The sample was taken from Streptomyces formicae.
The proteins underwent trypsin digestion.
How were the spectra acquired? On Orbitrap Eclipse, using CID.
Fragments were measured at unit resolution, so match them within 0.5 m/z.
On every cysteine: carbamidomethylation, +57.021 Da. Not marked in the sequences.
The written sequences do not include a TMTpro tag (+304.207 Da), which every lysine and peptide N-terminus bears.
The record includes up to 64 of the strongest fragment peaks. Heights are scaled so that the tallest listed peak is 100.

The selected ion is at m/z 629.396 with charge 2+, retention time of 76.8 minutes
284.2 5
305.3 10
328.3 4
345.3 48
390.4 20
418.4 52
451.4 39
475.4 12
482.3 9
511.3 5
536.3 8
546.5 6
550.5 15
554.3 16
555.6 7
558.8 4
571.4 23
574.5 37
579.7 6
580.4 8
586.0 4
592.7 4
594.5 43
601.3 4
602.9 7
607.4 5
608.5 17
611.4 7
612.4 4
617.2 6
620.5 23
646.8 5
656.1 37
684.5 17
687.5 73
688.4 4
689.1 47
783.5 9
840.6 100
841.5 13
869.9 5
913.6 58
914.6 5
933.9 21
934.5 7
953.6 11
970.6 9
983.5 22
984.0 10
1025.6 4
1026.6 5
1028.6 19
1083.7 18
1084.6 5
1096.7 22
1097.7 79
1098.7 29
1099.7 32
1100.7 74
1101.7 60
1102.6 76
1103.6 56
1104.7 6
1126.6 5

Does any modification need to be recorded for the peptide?
Negative.

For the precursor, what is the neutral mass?
Neutral mass: 1256.777 Da; formula: (m/z − 1.00728) × 2.

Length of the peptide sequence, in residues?
Its length is 9 residues.

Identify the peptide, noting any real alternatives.
1. IGVLPEGLR [secure]

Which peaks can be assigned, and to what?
{"y3": 345.3, "y5": 571.4, "y6": 684.5, "y7": 783.5, "y8": 840.6, "b1": 418.4, "b2": 475.4, "b3": 574.5, "b4": 687.5, "b6": 913.6, "b7": 970.6, "b8": 1083.7, "y3-NH3": 328.3, "y5-NH3": 554.3, "a1": 390.4, "a3": 546.5, "parent-H2O 2+": 620.5, "b4 iso1": 688.4, "y8 iso1": 841.5, "b6 iso1": 914.6, "b8 iso1": 1084.6}

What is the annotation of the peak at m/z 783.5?
m/z 783.5: y7, the last 7 residues (VLPEGLR), charge 1+.

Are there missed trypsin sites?
Missed cleavages: none.